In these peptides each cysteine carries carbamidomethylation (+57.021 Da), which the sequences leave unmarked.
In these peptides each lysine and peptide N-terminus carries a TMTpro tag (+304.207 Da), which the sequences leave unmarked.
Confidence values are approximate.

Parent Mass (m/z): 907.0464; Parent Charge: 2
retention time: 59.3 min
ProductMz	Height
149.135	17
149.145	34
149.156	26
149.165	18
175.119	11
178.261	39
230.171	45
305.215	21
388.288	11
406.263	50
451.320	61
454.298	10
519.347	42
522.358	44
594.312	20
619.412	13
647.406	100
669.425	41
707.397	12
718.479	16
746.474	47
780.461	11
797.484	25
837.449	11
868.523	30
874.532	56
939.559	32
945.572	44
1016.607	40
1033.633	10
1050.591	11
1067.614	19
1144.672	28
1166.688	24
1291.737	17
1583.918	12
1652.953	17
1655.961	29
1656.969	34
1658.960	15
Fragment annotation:
| m/z | ion |
|---|---|
| 451.320 | y1 |
| 522.358 | y2 |
| 669.425 | y3 |
| 797.484 | y4 |
| 868.523 | y5 |
| 939.559 | y6 |
| 1067.614 | y7 |
| 1166.688 | y8 |
| 406.263 | b1 |
| 519.347 | b2 |
| 647.406 | b3 |
| 746.474 | b4 |
| 874.532 | b5 |
| 945.572 | b6 |
| 1016.607 | b7 |
| 1144.672 | b8 |
| 1291.737 | b9 |
| 780.461 | y4-NH3 |
| 1050.591 | y7-NH3 |
| 619.412 | a3 |
| 718.479 | a4 |
| 305.215 | whole tag |
Proposed peptide: TLQVQAAQFAK (99%)
Molecular formula: C70[13C]14H139N17[15N]4O22; Calculated mass: 1812.0755 Da; Precursor error: +1.5 ppm; Share of listed intensity explained: 68%; Taxon: Mus musculus; Precursor neutral mass: 1812.078 Da; Residues whose order the peaks leave open: none

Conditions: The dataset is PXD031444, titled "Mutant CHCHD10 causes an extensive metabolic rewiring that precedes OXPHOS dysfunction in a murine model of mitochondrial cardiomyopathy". This one is from Mus musculus. Sample details: material: heart. Protein cleavage by trypsin. Instrument: Orbitrap Fusion Lumos; fragmentation: HCD.